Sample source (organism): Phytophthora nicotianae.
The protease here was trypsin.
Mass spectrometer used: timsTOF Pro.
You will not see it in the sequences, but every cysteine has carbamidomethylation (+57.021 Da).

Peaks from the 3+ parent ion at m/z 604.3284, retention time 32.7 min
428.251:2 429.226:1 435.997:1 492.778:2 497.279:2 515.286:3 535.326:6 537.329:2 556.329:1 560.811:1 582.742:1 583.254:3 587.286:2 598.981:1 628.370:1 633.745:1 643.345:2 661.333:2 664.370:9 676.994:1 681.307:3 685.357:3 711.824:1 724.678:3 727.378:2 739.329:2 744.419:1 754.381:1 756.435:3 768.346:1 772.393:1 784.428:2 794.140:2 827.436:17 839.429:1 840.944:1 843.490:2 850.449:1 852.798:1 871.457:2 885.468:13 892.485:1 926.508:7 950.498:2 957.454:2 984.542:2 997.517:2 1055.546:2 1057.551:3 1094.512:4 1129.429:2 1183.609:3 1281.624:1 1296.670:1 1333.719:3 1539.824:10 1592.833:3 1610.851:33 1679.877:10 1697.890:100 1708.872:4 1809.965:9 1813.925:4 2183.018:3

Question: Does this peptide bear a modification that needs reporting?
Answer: No, nothing to report.

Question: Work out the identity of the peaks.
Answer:
y5: 535.326
y6: 664.370
y7: 827.436
y8: 926.508
y9: 1055.546
y10: 1183.609
y13: 1539.824
y14: 1610.851
y15: 1697.890
b5: 515.286
b6: 628.370
b7: 756.435
b8: 885.468
b9: 984.542
b9++: 492.778
y14-H2O: 1592.833
y15-H2O: 1679.877
y15-NH3++: 840.944
b5-H2O: 497.279
internal ADKL: 428.251

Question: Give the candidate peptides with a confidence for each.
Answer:
1. ISADKLQEVYEGFIAK | near certain, 99%

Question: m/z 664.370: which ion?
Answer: The ion observed at m/z 664.370 is y6. It represents the last 6 residues (EGFIAK), charge 1+.

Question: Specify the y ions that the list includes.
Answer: y5, y6, y7, y8, y9, y10, y13, y14 and y15.

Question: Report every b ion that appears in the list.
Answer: b5, b6, b7, b8 and b9.

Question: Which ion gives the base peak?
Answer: The peak at m/z 1697.890 comes from y15, that is, the last 15 residues (SADKLQEVYEGFIAK), charge 1+.